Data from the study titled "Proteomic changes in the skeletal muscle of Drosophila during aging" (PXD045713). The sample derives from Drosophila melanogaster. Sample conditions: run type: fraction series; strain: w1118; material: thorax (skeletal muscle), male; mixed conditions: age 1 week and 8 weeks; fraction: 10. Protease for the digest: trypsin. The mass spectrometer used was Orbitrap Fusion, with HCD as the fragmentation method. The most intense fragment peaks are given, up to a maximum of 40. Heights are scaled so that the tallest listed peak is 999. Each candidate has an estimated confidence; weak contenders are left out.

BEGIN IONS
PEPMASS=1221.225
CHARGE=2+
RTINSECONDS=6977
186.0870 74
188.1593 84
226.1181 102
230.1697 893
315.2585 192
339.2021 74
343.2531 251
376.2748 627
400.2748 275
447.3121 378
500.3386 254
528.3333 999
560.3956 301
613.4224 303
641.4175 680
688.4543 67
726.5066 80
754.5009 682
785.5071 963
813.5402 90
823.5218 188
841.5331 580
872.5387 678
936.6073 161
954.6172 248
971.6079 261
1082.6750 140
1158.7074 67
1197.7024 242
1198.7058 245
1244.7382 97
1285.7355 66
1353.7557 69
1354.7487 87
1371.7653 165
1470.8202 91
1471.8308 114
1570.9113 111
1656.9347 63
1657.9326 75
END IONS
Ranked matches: {"(tmt)-IGQILSIQDSSVVSPQLAK(tmt)": 0.99}
Modified residues: a TMT 6/10/11-plex tag on the N-terminus and a TMT 6/10/11-plex tag on K19
Chemical formula: C103[13C]8H191N25[15N]2O33
Theoretical neutral mass: 2440.4307 Da
Bond coverage: 17 of 18
Residues the ladder does not order: none
Assignments:
186.0870: int GQ
226.1181: int PQ
230.1697: tag ion
315.2585: a1+
339.2021: int PQL
343.2531: b1+
376.2748: y1+
400.2748: b2+
447.3121: y2+
500.3386: a3+
528.3333: b3+
560.3956: y3+
613.4224: a4+
641.4175: b4+
688.4543: y4+
726.5066: a5+
754.5009: b5+
785.5071: y5+
813.5402: a6+
823.5218: b6-H2O+
841.5331: b6+
872.5387: y6+
936.6073: b7-H2O+
954.6172: b7+
971.6079: y7+
1082.6750: b8+
1197.7024: b9+
1198.7058: b9+ isotope
1244.7382: y10+
1353.7557: b11-H2O+
1354.7487: b11-NH3+
1371.7653: b11+
1656.9347: b14+
1657.9326: b14+ isotope